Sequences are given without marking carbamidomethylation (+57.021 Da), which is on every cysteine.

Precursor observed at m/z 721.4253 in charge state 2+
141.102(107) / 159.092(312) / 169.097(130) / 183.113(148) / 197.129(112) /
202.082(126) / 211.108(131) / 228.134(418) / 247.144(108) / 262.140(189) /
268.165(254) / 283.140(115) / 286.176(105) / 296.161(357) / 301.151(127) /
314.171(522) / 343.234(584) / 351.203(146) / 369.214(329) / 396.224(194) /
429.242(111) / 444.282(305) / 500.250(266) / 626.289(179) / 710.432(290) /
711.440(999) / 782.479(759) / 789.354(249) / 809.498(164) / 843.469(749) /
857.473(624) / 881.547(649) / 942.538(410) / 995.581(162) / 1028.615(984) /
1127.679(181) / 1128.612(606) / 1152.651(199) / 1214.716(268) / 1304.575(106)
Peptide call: LNSVFVAPAVTPVK - almost certain
Modifications: none | Molecular formula: C68H112N16O18 | Calculated monoisotopic mass: 1440.8341 Da | Explained intensity: 54% | Bond coverage: 8 of 13 | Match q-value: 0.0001 | Protein: Cyclic GMP-AMP phosphodiesterase SMPDL3A (Smpdl3a, P70158) | Protein positions: 307-320 | Organism: Mus musculus | Observed mass: 1440.836 Da
Annotation:
343.23,y3 +PVK
444.28,y4 +T
711.44,y7 +PAV
782.48,y8 +A
881.55,y9 +V
1028.62,y10 +F
1127.68,y11 +V
1214.72,y12 +S
228.13,b2 +LN
211.11,b2-NH3
396.22,b4-H2O
141.10,AP-CO internal
169.10,AP internal
197.13,PV internal
202.08,NS internal
247.14,VF internal
268.17,VAP internal
283.14,NSV-H2O internal
301.15,NSV internal
369.21,PAVT internal

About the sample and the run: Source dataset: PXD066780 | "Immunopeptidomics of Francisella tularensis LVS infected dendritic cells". MHC-II (I-Ab) complexes were immunoprecipitated with Y-3P antibody, acid-eluted and cleaned by SCX and C18 solid-phase extraction. Bacterial pellets were lysed in SDC and digested with Lys-C/trypsin. Nano-LC C18 reversed phase with positive-mode HCD DDA on a Q Exactive. Sample preparation did not include digestion with a protease. Source instrument: Q Exactive.